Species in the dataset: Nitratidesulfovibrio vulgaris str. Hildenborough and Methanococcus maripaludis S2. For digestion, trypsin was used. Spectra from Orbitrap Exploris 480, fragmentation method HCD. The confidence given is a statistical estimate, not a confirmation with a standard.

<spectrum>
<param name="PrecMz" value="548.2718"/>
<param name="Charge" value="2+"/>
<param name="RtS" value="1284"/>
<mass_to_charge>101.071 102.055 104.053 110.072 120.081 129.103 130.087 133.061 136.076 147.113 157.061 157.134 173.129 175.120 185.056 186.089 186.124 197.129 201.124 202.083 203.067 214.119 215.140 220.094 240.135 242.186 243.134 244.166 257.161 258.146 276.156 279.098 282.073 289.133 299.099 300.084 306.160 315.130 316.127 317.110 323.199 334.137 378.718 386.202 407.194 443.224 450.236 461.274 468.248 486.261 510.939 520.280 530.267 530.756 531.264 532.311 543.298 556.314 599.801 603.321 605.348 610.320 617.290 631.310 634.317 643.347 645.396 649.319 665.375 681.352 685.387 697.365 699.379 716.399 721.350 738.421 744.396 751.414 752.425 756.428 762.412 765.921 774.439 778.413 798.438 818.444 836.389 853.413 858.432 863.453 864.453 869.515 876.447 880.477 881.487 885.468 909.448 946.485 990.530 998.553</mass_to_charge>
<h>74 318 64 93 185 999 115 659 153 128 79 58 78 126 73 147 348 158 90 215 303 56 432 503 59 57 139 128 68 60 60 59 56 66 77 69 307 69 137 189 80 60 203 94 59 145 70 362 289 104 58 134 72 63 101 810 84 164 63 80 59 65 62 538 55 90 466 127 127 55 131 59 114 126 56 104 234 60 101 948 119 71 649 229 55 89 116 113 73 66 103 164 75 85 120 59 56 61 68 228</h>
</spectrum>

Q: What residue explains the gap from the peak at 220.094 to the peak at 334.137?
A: Peak-to-peak difference 114.043; matches asparagine (N), residue mass 114.043.

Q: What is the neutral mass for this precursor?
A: 1094.529 Da, calculated as (m/z − 1.00728) × 2.

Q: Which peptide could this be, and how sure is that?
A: ELKDYLNSN
Est. probability: 0.99
Could also be: nothing close

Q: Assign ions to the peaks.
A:
  102.055 a(1)+
  133.061 y(1)+
  136.076 imm(Y)
  202.083 y(2)-H2O+
  203.067 y(2)-NH3+
  215.140 a(2)+
  220.094 y(2)+
  243.134 b(2)+
  316.127 y(3)-H2O+
  317.110 y(3)-NH3+
  334.137 y(3)+
  407.194 internal KDY
  468.248 b(4)-H2O+
  486.261 b(4)+
  520.280 internal LKDY
  631.310 b(5)-H2O+
  649.319 b(5)+
  744.396 b(6)-H2O+
  762.412 b(6)+
  836.389 y(7)-NH3+
  853.413 y(7)+
  858.432 b(7)-H2O+
  876.447 b(7)+
Likely also present: LSLKAGDAIEIAGKEK [z=3] - y(1)+ 147.113, b(2)+ 201.124, y(2)+ 276.156, y(4)+ 461.274, y(5)+ 532.311, y(6)+ 645.396, b(7)+ 685.387, b(8)+ 756.428, y(7)+ 774.439, b(9)+ 869.515, b(10)+ 998.553